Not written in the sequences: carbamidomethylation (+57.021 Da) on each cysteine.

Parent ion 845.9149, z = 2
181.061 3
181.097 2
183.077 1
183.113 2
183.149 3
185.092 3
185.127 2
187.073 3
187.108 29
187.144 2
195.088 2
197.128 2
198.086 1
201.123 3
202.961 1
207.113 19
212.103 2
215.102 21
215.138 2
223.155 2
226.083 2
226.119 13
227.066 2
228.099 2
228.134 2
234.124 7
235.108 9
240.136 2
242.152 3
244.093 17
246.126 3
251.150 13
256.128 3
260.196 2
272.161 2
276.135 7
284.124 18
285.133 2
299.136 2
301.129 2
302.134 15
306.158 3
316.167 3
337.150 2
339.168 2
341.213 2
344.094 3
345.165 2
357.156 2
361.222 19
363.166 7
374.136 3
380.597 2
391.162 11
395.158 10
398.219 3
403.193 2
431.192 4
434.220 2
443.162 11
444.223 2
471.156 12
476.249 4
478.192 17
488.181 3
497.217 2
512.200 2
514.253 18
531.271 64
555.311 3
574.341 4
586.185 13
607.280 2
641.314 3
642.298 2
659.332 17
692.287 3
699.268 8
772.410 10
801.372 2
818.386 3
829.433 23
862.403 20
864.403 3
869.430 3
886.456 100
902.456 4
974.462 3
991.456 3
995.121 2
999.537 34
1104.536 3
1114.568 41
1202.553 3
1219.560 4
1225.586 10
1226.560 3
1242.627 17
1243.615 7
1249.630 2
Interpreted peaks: 886.456 y8, 531.271 y4, 1114.568 y10, 999.537 y9, 187.108 a2, 829.433 y7, 215.102 b2, 862.403 b8, 207.113 int. SF-CO, 284.124 b3-H2O, 478.192 int. SFQD, 1242.627 y11, 244.093 int. QD, 659.332 y5, 302.134 b3, 226.119 int. QP, 391.162 int. FQD, 772.410 y6, 1225.586 y11-NH3, 235.108 int. SF, 363.166 int. SFQ, 276.135 int. FQ, 431.192 b4-H2O, 869.430 y8-NH3, 306.158 y2, 692.287 b6, 642.298 y5-NH3, 357.156 int. PQM, 434.220 y3, 228.134 int. IGG
Best match: DVSFQDIGGLQPQMR - 0.99
Calculated monoisotopic mass: 1689.8145 Da
Cleavages seen: 12 of 14
From protein: 26S protease regulatory subunit (LMXM_03_0540, E9AJT7)
Location: 136-150
Stretches of unproven order: D1-V2, M14-R15

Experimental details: The sample under study is from Leishmania mexicana MHOM/GT/2001/U1103. Conditions of this sample: strain: MHOM/GT/2001/U1103 Cas9 T7; material: flagellar skeletons (axonemes) of promastigotes; genotype: parental (Cas9 T7); extract: detergent- and salt-insoluble flagellar skeleton fraction. Enzyme: trypsin. Spectra were acquired by HCD fragmentation; the instrument was Q Exactive.